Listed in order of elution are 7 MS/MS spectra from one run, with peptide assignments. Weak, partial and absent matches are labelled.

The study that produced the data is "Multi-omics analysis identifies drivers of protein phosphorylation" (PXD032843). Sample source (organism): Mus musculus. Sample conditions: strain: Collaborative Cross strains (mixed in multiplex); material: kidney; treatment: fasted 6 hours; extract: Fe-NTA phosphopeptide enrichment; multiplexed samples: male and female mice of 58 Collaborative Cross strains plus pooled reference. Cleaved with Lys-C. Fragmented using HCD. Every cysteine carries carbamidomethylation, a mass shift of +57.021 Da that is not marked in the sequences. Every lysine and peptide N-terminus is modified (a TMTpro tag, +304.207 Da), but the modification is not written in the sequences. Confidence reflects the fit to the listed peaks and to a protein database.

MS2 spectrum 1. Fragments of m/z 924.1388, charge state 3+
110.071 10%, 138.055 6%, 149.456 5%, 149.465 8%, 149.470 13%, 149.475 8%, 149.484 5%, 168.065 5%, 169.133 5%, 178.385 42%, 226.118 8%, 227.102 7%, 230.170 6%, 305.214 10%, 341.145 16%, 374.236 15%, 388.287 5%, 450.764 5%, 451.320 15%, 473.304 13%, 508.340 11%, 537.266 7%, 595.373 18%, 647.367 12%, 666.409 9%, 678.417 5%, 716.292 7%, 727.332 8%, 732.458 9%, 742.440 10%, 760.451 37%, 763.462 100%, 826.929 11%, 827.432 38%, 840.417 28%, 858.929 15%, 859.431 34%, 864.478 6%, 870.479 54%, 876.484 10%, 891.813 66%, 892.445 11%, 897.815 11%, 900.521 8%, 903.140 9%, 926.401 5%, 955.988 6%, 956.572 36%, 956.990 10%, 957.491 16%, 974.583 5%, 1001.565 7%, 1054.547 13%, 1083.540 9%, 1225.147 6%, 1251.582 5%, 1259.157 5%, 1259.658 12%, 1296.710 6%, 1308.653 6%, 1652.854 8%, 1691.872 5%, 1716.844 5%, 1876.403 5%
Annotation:
m/z 110.071: immonium H
m/z 226.118: internal-PQ
m/z 305.214: cleaved tag
m/z 341.145: internal-PQD
m/z 450.764: y6++
m/z 451.320: y1
m/z 473.304: b2-H3PO4
m/z 508.340: y2
m/z 537.266: internal-PVPQD
m/z 595.373: y3
m/z 647.367: b4-H3PO4
m/z 666.409: y4
m/z 716.292: internal-PQDIM(+15.99)D
m/z 727.332: b4-H2O
m/z 760.451: b5-H3PO4
m/z 763.462: y5
m/z 826.929: y13-CH4SO++
m/z 840.417: b5-H2O
m/z 858.929: y13++
m/z 900.521: y6
m/z 956.572: b7-H3PO4
m/z 956.990: y15++
m/z 957.491: y15++ iso1
m/z 1001.565: y7
m/z 1054.547: b7
m/z 1296.710: b10-H3PO4
m/z 1652.854: y13-CH4SO
m/z 1716.844: y13
Assignment: S(+79.97)VSSIPVPQDIM(+15.99)DTHPASGK (fairly confident, 95%)
Precursor error: +1.5 ppm; Matched intensity: 49%; Protein: Autophagy-related protein 16-1 (Atg16l1, Q8C0J2); Residues whose order the peaks leave open: S1-I5, P6-V7, P8-D13

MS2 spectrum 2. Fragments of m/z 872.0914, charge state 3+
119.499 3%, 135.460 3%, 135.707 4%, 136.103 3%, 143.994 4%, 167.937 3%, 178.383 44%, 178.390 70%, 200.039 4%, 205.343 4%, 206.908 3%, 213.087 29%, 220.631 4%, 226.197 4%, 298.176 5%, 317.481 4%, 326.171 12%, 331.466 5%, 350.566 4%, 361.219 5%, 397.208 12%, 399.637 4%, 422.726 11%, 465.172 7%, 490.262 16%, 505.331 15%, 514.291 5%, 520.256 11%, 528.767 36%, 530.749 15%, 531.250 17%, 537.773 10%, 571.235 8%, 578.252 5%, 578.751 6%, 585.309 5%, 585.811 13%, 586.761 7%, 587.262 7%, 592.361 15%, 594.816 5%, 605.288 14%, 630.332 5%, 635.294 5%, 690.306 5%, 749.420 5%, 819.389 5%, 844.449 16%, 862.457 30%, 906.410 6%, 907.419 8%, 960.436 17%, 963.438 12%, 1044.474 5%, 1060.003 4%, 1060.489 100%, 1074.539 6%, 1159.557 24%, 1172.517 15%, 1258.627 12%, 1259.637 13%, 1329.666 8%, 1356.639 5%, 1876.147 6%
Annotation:
m/z 213.087: internal-PD
m/z 326.171: internal-PDL
m/z 361.219: y3
m/z 397.208: internal-PDLA
m/z 490.262: y4
m/z 505.331: b2
m/z 530.749: y10++
m/z 531.250: y10++ iso1
m/z 571.235: internal-PGSVDD
m/z 592.361: b3
m/z 605.288: y5
m/z 819.389: y7
m/z 862.457: b6-H3PO4
m/z 906.410: y8
m/z 960.436: b6
m/z 963.438: y9
m/z 1060.489: y10
m/z 1074.539: b8-H3PO4
m/z 1159.557: y11
m/z 1172.517: b8
m/z 1258.627: y12
m/z 1259.637: y12 iso1
m/z 1329.666: y13
m/z 1356.639: b10
Assignment: SISS(+79.97)SNPDLAVVPGSVDDEVSR (tentative, 50%); alternatively SISSS(+79.97)NPDLAVVPGSVDDEVSR (tentative, 45%)
Too few site-determining ions to place the modification firmly.

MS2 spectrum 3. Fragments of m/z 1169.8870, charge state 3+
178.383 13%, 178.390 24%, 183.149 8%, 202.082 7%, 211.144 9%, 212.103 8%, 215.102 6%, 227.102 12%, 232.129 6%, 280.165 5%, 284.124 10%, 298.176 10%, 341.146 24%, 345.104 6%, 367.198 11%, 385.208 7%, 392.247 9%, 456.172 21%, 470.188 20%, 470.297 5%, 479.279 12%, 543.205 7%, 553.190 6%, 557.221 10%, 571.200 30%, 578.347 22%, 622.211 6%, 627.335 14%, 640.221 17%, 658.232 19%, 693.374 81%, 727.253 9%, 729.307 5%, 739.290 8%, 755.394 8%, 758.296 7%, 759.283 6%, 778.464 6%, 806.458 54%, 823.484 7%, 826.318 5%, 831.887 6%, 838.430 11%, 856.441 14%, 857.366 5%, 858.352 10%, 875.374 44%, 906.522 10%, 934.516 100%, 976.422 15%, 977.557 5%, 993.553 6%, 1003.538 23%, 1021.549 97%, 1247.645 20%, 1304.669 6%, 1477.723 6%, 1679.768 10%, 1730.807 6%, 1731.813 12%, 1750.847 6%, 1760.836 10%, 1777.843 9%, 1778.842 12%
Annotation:
m/z 183.149: internal-PL-CO
m/z 202.082: internal-SN
m/z 211.144: internal-PL
m/z 212.103: internal-PN
m/z 215.102: y2-NH3
m/z 227.102: internal-PE
m/z 232.129: y2
m/z 280.165: internal-PLS-H2O
m/z 284.124: internal-PEG
m/z 298.176: internal-PLS
m/z 341.146: internal-PNE
m/z 345.104: internal-GGDN(+0.98)
m/z 385.208: internal-PLSS
m/z 392.247: b1
m/z 456.172: internal-PEGGD
m/z 470.188: internal-PNEE
m/z 479.279: b2
m/z 557.221: internal-PNEES
m/z 571.200: internal-PEGGDN(+0.98)
m/z 578.347: b3
m/z 627.335: internal-PLSSIE
m/z 693.374: b4
m/z 778.464: a5
m/z 806.458: b5
m/z 857.366: y8-H2O
m/z 858.352: y8-NH3
m/z 875.374: y8
m/z 906.522: a6
m/z 934.516: b6
m/z 976.422: y9
m/z 993.553: a7
m/z 1003.538: b7-H2O
m/z 1021.549: b7
m/z 1247.645: b9
m/z 1304.669: b10
m/z 1730.807: y16
m/z 1731.813: y16 iso1
m/z 1777.843: b15
m/z 1778.842: b15 iso1
Assignment: SSVDIQSPEGGDN(+0.98)SVPLSSIEQTPNEESSNV (leaning, 70%)

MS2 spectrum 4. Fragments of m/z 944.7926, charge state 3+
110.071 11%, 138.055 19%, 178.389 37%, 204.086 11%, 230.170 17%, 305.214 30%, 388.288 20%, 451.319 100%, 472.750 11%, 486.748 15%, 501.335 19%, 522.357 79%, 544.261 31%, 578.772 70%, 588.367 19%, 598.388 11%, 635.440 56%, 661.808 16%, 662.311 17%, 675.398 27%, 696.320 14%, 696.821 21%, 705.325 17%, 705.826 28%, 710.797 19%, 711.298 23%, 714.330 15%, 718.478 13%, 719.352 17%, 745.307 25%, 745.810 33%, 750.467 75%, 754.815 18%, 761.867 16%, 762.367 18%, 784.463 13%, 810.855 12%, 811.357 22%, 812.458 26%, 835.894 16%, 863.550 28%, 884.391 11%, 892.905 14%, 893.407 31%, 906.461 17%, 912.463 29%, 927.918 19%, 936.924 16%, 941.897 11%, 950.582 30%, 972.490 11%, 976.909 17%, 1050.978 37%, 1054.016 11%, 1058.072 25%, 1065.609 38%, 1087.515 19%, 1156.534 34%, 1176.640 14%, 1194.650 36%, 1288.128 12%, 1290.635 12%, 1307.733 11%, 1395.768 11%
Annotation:
m/z 110.071: immonium H
m/z 305.214: cleaved tag
m/z 451.319: y1
m/z 486.748: b6++
m/z 501.335: b2
m/z 522.357: y2
m/z 544.261: b7++
m/z 578.772: b8-H3PO4++
m/z 588.367: b3
m/z 635.440: y3
m/z 675.398: b4
m/z 710.797: b10-H2O++
m/z 711.298: b10-H2O++ iso1
m/z 714.330: b11-H3PO4++
m/z 750.467: y4
m/z 784.463: a5
m/z 810.855: b12-H2O++
m/z 811.357: b12-H2O++ iso1
m/z 812.458: b5
m/z 863.550: y5
m/z 892.905: b14-H3PO4++
m/z 941.897: b14++
m/z 950.582: y6
m/z 972.490: b6
m/z 1065.609: y7
m/z 1087.515: b7
m/z 1156.534: b8-H3PO4
m/z 1176.640: y8-H2O
m/z 1194.650: y8
m/z 1307.733: y9
Assignment: PVSSHCDS(+79.97)PSSIEDSLDLAK (fairly confident, 95%)
Precursor error: +0.5 ppm; Matched intensity: 59%; Residues whose order the peaks leave open: P1-V2, S8-S11

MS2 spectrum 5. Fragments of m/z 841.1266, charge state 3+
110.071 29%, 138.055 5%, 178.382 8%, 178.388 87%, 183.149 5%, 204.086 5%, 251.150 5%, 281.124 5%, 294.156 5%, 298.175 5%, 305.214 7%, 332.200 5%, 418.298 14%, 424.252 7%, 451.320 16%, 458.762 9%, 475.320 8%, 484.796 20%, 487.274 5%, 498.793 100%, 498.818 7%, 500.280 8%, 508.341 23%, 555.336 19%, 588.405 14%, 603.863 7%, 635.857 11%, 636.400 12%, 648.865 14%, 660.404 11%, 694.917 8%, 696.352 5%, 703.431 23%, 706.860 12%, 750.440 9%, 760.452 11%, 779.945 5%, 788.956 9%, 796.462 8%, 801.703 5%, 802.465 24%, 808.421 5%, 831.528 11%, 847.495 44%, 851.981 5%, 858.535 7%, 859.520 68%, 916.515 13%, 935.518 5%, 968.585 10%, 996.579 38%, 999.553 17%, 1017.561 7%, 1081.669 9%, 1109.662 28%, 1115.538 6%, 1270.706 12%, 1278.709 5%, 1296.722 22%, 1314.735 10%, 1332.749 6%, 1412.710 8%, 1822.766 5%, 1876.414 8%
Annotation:
m/z 110.071: immonium H
m/z 251.150: internal-HL
m/z 294.156: internal-GVH
m/z 298.175: internal-PLS
m/z 305.214: cleaved tag
m/z 418.298: b1
m/z 424.252: y5++
m/z 451.320: y1
m/z 458.762: y6-H2O++
m/z 475.320: b2
m/z 498.793: b7++
m/z 508.341: y2
m/z 555.336: b8++
m/z 588.405: b3
m/z 603.863: b9++
m/z 636.400: y3
m/z 660.404: b10++
m/z 694.917: b11-H2O++
m/z 703.431: b4
m/z 706.860: y10++
m/z 750.440: y4
m/z 760.452: b5
m/z 788.956: b13-H3PO4++
m/z 831.528: a6
m/z 847.495: y5
m/z 859.520: b6
m/z 916.515: y6-H2O
m/z 968.585: a7
m/z 996.579: b7
m/z 1017.561: y7-H3PO4
m/z 1081.669: a8
m/z 1109.662: b8
m/z 1115.538: y7
m/z 1314.735: y10-H3PO4
m/z 1412.710: y10
Assignment: LGIN(+0.98)GVHLPLST(+79.97)SPNQGK (fairly confident, 90%)
Precursor error: -0.7 ppm; Matched intensity: 65%; Protein: Myosin XVB (Myo15b, I7HPW8); Residues whose order the peaks leave open: T12-S13

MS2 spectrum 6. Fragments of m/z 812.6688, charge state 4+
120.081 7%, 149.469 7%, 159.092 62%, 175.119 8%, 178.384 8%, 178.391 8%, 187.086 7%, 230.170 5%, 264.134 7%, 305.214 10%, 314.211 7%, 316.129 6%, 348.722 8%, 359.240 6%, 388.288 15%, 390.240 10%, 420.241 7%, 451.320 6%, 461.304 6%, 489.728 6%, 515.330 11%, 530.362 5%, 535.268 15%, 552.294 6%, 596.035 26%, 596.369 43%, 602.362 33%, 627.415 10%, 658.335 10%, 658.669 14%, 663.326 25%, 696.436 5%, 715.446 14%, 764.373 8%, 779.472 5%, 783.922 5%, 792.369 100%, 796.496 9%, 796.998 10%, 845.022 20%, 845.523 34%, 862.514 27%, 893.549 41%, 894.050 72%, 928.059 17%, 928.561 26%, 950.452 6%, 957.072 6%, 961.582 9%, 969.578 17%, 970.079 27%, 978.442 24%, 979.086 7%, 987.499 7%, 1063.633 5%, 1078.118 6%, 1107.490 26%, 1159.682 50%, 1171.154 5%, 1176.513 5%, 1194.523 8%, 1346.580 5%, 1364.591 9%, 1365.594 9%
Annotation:
m/z 120.081: immonium F
m/z 159.092: immonium W
m/z 175.119: y1
m/z 305.214: cleaved tag
m/z 316.129: internal-EW
m/z 359.240: y3
m/z 420.241: b1
m/z 515.330: y5
m/z 530.362: internal-PK
m/z 535.268: b2
m/z 596.035: y14+++
m/z 596.369: y14+++ iso1
m/z 602.362: y6
m/z 627.415: internal-PPK
m/z 663.326: b3
m/z 715.446: y7
m/z 764.373: a4
m/z 792.369: b4
m/z 796.496: y12++
m/z 796.998: y12++ iso1
m/z 845.022: y13++
m/z 845.523: y13++ iso1
m/z 862.514: y8
m/z 893.549: y14++
m/z 894.050: y14++ iso1
m/z 928.059: y15-H3PO4++
m/z 928.561: y15-H3PO4++ iso1
m/z 950.452: a5
m/z 961.582: y9
m/z 978.442: b5
m/z 1107.490: b6
m/z 1159.682: y11
m/z 1176.513: b7-H2O
m/z 1194.523: b7
m/z 1364.591: b9-H3PO4
m/z 1365.594: b9-H3PO4 iso1
Assignment: DDQEWESTS(+79.97)PPKPTVFISGVIAR (fairly confident, 95%)
Precursor error: +0.1 ppm; Matched intensity: 78%; Protein: Death-associated protein 1 (Dap, Q91XC8); Residues whose order the peaks leave open: T8-S9, P13-T14, G19-V20, I21-A22

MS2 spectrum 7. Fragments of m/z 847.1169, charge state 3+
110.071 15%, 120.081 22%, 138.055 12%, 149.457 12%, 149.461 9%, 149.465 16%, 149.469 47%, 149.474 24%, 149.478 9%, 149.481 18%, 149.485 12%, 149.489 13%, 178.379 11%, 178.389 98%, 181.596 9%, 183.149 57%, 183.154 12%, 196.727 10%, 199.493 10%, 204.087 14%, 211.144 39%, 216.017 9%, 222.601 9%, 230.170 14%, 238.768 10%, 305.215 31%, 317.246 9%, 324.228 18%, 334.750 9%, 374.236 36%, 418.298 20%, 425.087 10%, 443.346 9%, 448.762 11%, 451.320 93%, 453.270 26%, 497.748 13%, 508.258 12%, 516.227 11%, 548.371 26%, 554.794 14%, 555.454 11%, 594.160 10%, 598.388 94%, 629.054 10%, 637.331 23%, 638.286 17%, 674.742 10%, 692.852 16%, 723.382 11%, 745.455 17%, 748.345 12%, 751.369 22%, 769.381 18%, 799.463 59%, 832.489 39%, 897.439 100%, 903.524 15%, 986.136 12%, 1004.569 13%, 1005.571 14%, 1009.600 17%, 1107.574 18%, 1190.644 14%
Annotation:
m/z 120.081: immonium F
m/z 305.215: cleaved tag
m/z 324.228: internal-PII
m/z 451.320: y1
m/z 453.270: internal-PIIE
m/z 598.388: y2
m/z 638.286: b3-H2O
m/z 745.455: y3
m/z 751.369: b4-H2O
m/z 769.381: b4
m/z 799.463: b5-H3PO4
m/z 832.489: y4
m/z 897.439: b5
m/z 903.524: y5
m/z 1004.569: y6
m/z 1005.571: y6 iso1
m/z 1009.600: b7-H3PO4
m/z 1107.574: b7
m/z 1190.644: y8
Assignment: S(+79.97)PSLQPIIEGETASFFK (confident, 99%)
Precursor error: +0.8 ppm; Matched intensity: 45%; Protein: Protein FAM13A (Fam13a, Q8BGI4); Residues whose order the peaks leave open: S1-L4, P6-I7, I8-E9, G10-E11